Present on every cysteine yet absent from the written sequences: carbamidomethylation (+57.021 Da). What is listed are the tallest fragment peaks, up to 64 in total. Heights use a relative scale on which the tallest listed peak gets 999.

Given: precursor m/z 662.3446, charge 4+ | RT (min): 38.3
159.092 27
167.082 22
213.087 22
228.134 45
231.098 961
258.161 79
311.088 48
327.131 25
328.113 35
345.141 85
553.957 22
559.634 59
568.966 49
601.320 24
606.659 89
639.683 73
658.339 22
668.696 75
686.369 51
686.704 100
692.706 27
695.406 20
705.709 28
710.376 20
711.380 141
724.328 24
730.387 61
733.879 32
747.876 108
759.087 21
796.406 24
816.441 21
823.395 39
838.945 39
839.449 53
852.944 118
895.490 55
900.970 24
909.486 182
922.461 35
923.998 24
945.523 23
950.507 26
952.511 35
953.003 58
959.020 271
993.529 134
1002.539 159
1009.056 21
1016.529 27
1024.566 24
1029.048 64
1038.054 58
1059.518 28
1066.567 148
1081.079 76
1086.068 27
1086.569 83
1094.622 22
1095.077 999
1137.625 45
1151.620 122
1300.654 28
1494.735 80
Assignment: WVDWHVVHQLGHPILVSAGGINPD
Confidence: confident, 99%
PTMs: none | Chemical formula: C123H180N34O32 | Precursor mass error: -0.4 ppm | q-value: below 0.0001 | Source protein: Putative lipoprotein YerB (yerB, A0A0D8FX20) | Residues: 150-173 | Order not fixed by the main ion series: W1-H5, Q9-L10, G11-H12, P23-D24
Matched peaks:
  159.092 imm W
  213.087 y2-H2O+
  228.134 IN internal
  231.098 y2+
  258.161 a2+
  327.131 y3-H2O+
  328.113 y3-NH3+
  345.141 y3+
  568.966 b14+++
  606.659 b15+++
  639.683 b16+++
  668.696 b17+++
  711.380 b19+++
  724.328 b5+
  747.876 b12++
  796.406 b13++
  823.395 b6+
  852.944 b14++
  900.970 b15-NH3++
  909.486 b15++
  922.461 b7+
  950.507 b16-NH3++
  959.020 b16++
  993.529 b17-H2O++
  1002.539 b17++
  1029.048 b18-H2O++
  1038.054 b18++
  1059.518 b8+
  1066.567 b19++
  1086.068 b20-H2O++
  1086.569 b20-NH3++
  1095.077 b20++
  1151.620 b21++
  1300.654 b10+
  1494.735 b12+

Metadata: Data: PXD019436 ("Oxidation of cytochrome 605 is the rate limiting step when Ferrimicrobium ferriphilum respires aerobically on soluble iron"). Biological source: Ferrimicrobium acidiphilum DSM 19497. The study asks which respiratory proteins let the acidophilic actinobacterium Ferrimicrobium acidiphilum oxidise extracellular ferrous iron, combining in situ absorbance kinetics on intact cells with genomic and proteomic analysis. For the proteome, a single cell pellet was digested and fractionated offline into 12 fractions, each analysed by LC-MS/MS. Recorded for this sample: strain: DSM 19497; material: cells. The peptides result from digestion with trypsin. Which instrument and fragmentation? Orbitrap Fusion and HCD.